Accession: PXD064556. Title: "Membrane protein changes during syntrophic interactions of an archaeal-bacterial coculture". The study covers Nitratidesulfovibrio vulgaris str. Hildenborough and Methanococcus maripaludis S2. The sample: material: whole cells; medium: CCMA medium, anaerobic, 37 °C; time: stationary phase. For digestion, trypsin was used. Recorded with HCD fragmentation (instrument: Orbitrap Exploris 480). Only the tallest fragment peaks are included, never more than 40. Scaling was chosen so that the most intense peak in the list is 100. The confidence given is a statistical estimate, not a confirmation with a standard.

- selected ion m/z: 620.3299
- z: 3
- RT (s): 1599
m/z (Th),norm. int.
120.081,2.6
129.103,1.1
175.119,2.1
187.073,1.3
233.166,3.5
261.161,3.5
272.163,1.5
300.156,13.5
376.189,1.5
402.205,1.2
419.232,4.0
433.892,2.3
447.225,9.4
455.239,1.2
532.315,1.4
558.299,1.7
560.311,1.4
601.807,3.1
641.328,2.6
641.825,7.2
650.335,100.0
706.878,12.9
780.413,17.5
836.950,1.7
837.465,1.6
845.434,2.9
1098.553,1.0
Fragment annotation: 175.119 [y1 +R]; 845.434 [y7]; 601.807 [y11²⁺]; 650.335 [y12²⁺ +P]; 706.878 [y13²⁺ +I]; 780.413 [y14²⁺ +F]; 836.950 [y15²⁺ +I]; 187.073 [b2 +AD]; 300.156 [b3 +I]; 447.225 [b4 +F]; 560.311 [b5 +I]; 1098.553 [y10-NH3]; 641.328 [y12-H2O²⁺]; 641.825 [y12-NH3²⁺]; 272.163 [a3]; 419.232 [a4]; 532.315 [a5]; 233.166 [int IF-CO]; 261.161 [int IF]; 376.189 [int DIF]; 455.239 [int PSGGR]; 120.081 [imm F]
Ranked matches:
  ADIFIPSGGRPNTINMR (99%)
Formula: C80H131N25O24S | Monoisotopic mass: 1857.9520 Da | Error: +8.6 ppm | Matched intensity: 96% | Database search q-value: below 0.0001 | From protein: Glu/Leu/Phe/Val dehydrogenase family protein (DVU_0964, Q72DG5) | Residues: 727-743 | Protein's organism: Nitratidesulfovibrio vulgaris | Precursor neutral mass: 1857.968 Da | Order not shown by the fragments: A1-D2, S7-R10, P11-M16